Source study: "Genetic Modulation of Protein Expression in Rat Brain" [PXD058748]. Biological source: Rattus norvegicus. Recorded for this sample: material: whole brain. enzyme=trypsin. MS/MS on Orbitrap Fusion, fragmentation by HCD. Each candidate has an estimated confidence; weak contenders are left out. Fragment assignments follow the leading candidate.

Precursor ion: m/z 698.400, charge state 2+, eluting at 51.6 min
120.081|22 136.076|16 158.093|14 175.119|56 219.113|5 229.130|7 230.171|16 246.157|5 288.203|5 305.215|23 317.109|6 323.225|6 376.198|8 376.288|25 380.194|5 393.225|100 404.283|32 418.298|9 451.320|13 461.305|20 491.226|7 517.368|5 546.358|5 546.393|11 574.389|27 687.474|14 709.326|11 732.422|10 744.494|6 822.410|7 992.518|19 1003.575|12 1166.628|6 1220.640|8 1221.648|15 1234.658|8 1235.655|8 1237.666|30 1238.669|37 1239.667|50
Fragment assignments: 175.119 -> y1 +R; 246.157 -> y2 +A; 393.225 -> y3 +F; 709.326 -> y7; 822.410 -> y8 +L; 992.518 -> y10 +GI; 404.283 -> b1 +(+304.21)-V; 461.305 -> b2 +G; 574.389 -> b3 +I; 687.474 -> b4 +L; 744.494 -> b5 +G; 1003.575 -> b8 +SGD; 158.093 -> y1-NH3; 229.130 -> y2-NH3; 376.198 -> y3-NH3; 491.226 -> y4-NH3; 376.288 -> a1; 546.393 -> a3; 219.113 -> FA internal; 317.109 -> GSGD internal; 120.081 -> Imm-F; 305.215 -> cleaved tag
Assignment: (+304.21)-VGILGSGDFAR
Confidence: very high
Modifications: a TMTpro tag on the N-terminus
Theoretical neutral mass: 1394.7843 Da
Share of listed intensity explained: 63%
Backbone bonds with an ion: 8 of 10
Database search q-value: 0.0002
Protein match: Metalloreductase STEAP3 (Steap3, Q5RKL5)
Protein positions: 31-41
Species: Rattus norvegicus
Measured neutral mass: 1394.785 Da
Residues the ladder does not order: S6-D8